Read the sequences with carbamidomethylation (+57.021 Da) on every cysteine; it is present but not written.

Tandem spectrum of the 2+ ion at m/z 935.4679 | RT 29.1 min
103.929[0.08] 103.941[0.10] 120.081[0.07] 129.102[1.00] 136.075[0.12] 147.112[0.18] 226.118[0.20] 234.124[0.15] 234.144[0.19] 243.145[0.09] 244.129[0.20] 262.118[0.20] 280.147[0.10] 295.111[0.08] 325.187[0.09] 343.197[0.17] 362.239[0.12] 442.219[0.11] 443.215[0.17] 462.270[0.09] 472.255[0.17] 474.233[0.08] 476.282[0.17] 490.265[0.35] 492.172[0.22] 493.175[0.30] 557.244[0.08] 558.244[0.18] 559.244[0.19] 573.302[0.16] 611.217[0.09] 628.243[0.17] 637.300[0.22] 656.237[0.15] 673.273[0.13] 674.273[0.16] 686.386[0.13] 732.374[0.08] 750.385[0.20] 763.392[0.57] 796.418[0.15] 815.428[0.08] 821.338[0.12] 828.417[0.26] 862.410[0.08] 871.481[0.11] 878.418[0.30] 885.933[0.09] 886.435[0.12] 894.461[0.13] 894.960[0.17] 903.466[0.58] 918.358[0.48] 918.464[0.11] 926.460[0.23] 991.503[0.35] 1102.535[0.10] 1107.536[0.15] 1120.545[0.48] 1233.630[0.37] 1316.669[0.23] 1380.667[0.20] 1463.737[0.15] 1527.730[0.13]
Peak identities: F immonium 120.08 | y1-H2O 129.10 | y1 147.11 | y2 234.14 | internal NK 243.15 | internal DK 244.13 | internal FM(ox) 295.11 | b3-H2O 325.19 | b3 343.20 | y3 362.24 | a4 462.27 | b4-H2O 472.26 | y4 476.28 | b4 490.27 | b5-CH4SO 573.30 | b5 637.30 | b6-CH4SO 686.39 | b6-H2O 732.37 | b6 750.39 | y7 763.39 | y14-CH4SO 2+ 796.42 | b7-CH4SO 815.43 | y14 2+ 828.42 | b15 2+ 862.41 | y8 878.42 | y15 2+ 885.93 | y15 2+ 13C 886.44 | precursor-CH4SO 2+ 903.47 | precursor-H2O 2+ 926.46 | y9 991.50 | y10-H2O 1102.54 | b9 1107.54 | y10 1120.55 | y11 1233.63 | y12-CH4SO 1316.67 | y12 1380.67 | y13-CH4SO 1463.74 | y13 1527.73
Candidate sequences:
1. VDKFM(ox)IELDGTENKSK: 0.99
Mods: oxidation on M5
Formula: C80H132N20O29S
Calculated monoisotopic mass: 1868.9190 Da
Bonds covered: 13 of 15
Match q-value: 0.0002
Protein: Beta-enolase (ENO3, P13929)
Precursor neutral mass: 1868.921 Da
Residues whose order the peaks leave open: G10-E12

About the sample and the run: The sample analysed here came from Homo sapiens. Conditions of this sample: material: right atrium biopsy; clinical group: mitral valve regurgitation; fraction: 11. Proteins were cut into peptides with trypsin. Acquisition: HCD on Q Exactive.